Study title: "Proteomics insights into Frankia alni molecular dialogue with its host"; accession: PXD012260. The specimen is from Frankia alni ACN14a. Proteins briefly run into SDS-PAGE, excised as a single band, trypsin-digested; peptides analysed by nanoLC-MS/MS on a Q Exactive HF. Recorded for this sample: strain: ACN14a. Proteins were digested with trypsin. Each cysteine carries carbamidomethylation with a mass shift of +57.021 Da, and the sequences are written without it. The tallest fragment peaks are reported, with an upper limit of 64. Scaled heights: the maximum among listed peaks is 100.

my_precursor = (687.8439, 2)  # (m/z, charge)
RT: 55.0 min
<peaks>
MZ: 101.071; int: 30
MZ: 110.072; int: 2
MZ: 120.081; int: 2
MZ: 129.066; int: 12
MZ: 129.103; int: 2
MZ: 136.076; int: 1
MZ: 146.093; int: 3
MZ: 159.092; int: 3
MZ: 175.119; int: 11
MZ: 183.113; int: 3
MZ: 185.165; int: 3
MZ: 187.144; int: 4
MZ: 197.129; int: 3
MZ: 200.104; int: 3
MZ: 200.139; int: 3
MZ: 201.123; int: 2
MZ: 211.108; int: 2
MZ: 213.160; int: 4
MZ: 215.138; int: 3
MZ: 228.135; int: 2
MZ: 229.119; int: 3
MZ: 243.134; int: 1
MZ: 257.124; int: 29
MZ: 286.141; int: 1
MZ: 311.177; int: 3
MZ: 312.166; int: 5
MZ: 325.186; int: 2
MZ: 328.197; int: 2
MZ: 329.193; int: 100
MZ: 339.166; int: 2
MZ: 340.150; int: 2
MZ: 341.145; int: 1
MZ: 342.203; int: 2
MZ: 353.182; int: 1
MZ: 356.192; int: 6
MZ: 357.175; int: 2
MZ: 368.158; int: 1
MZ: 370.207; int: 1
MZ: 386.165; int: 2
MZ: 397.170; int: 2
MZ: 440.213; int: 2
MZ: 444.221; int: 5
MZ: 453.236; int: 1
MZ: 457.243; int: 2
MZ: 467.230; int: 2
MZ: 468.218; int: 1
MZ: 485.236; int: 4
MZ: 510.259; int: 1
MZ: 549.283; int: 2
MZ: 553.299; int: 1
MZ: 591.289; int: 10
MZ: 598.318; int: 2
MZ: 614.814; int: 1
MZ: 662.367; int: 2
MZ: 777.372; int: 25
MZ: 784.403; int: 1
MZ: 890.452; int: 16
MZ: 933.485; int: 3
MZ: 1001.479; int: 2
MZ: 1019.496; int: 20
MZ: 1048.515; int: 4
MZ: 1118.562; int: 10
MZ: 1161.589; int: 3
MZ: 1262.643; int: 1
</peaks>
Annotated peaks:
* 175.119 = y1
* 329.193 = y3
* 444.221 = y4
* 591.289 = y5
* 777.372 = y6
* 890.452 = y7
* 1019.496 = y8
* 1118.562 = y9
* 129.066 = b2
* 257.124 = b3
* 356.192 = b4
* 485.236 = b5
* 598.318 = b6
* 784.403 = b7
* 312.166 = y3-NH3
* 1001.479 = y8-H2O
* 614.814 = y10-H2O²⁺
* 339.166 = b4-NH3
* 467.230 = b5-H2O
* 101.071 = a2
* 328.197 = a4
* 457.243 = a5
* 200.104 = internal-AQ
* 200.139 = internal-QV-CO
* 201.123 = internal-VE-CO
* 211.108 = internal-VE-H2O
* 215.138 = internal-EL-CO
* 228.135 = internal-QV
* 229.119 = internal-VE
* 243.134 = internal-EL
* 342.203 = internal-VEL
* 357.175 = internal-QVE
* 120.081 = imm. F
* 159.092 = imm. W
Best match: GAQVELWFDPGR
Match confidence: 99%
Calculated mass: 1373.6728 Da; From protein: Sugar transport protein (ABC superfamily, atp_bind) (N-terminal) putative phenotypic repressor of mal operon (C-terminal) (FRAAL3762, Q0RJA7); Protein's organism: Frankia alni